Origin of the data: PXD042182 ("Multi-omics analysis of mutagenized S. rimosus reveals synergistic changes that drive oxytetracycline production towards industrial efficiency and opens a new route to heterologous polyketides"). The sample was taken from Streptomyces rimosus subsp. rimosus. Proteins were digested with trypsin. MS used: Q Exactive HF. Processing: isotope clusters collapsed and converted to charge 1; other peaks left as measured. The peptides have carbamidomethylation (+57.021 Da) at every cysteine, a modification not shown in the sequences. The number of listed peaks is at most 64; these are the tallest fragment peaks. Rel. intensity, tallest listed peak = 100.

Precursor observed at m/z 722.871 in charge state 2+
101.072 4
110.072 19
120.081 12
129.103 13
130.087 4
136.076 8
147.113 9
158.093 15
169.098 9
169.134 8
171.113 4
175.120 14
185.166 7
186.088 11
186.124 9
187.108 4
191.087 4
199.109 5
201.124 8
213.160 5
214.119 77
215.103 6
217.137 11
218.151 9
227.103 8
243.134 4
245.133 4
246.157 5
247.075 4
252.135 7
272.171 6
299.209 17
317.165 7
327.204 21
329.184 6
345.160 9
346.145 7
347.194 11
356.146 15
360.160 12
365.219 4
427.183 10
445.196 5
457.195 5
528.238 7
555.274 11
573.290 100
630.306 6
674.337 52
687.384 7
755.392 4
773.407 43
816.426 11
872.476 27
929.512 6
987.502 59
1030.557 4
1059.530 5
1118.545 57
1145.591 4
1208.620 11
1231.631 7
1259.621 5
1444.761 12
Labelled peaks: y1-H2O (129.103); y1-NH3 (130.087); y1 (147.113); internal-TP-CO (171.113); internal-VI-CO (185.166); a3 (186.124); internal-DV-CO (187.108); internal-TP (199.109); y2-NH3 (201.124); internal-VI (213.160); b3 (214.119); internal-DV (215.103); internal-IM-CO (217.137); y2 (218.151); internal-PE (227.103); internal-IM (245.133); internal-MD (247.075); a4 (299.209); b4 (327.204); y3-H2O (329.184); internal-MDV (346.145); y3 (347.194); internal-PEE (356.146); internal-IMD (360.160); internal-PEEA (427.183); internal-TPEE (457.195); y5-H2O (555.274); y5 (573.290); y6 (674.337); y7-H2O (755.392); y7 (773.407); y8 (872.476); y9 (987.502); y10 (1118.545); y11 (1231.631)
Candidate sequences:
  GGVIMDVVTPEEAK [0.99]
PTMs: none; Formula: C62H105N15O22S; Theoretical neutral mass: 1443.7279 Da; Intensity explained: 74%; Observed mass: 1443.727 Da